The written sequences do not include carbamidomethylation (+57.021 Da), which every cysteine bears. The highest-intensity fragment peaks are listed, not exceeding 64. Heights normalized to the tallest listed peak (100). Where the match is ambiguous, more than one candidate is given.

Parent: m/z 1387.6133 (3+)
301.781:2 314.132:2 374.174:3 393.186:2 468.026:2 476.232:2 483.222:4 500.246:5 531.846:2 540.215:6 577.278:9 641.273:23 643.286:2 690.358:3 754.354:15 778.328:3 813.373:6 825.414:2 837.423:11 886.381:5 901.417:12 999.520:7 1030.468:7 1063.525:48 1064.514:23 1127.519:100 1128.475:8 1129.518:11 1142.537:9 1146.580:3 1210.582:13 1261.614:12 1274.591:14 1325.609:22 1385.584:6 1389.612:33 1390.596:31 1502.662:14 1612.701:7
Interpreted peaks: 393.186 y3, 641.273 y5, 754.354 y6, 901.417 y7, 1030.468 y8, 1127.519 y9, 1274.591 y10, 1389.612 y11, 500.246 b5, 813.373 b8, 1142.537 b11, 577.278 y5-CH4SO, 690.358 y6-CH4SO, 837.423 y7-CH4SO, 1063.525 y9-CH4SO, 1210.582 y10-CH4SO, 1325.609 y11-CH4SO, 483.222 b5-NH3, 1612.701 b15-NH3, 314.132 internal PSE
Match: SLGQNPSESELQDMINEVDADNNGTIDFPEFLTM(ox)M(ox)AR
Conf.: probable
Modifications: oxidation on M34 and oxidation on M35
Calculated mass: 4159.8297 Da
Protein: Calmodulin (SMACR_04466, A0A8S8ZUQ1)
Position in protein: 39-75
Protein's organism: Sordaria macrospora
Precursor neutral mass: 4159.818 Da
Order not fixed by the main ion series: S1-N5, P6-E8, S9-L11, Q12-I26, T33-M34, M35-R37

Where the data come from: Sample organism: Sordaria macrospora. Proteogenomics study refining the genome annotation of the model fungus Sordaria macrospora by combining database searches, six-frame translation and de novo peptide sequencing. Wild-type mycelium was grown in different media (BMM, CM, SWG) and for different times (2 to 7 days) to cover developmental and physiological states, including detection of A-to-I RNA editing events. Sample details: strain: R19027 (wild type); genotype: wild type; genome: PRJNA391581; material: mycelium; time: 7 days; medium: BMM liquid medium; method: trypsin digestion, pH 8. The peptides come from proteins digested with trypsin.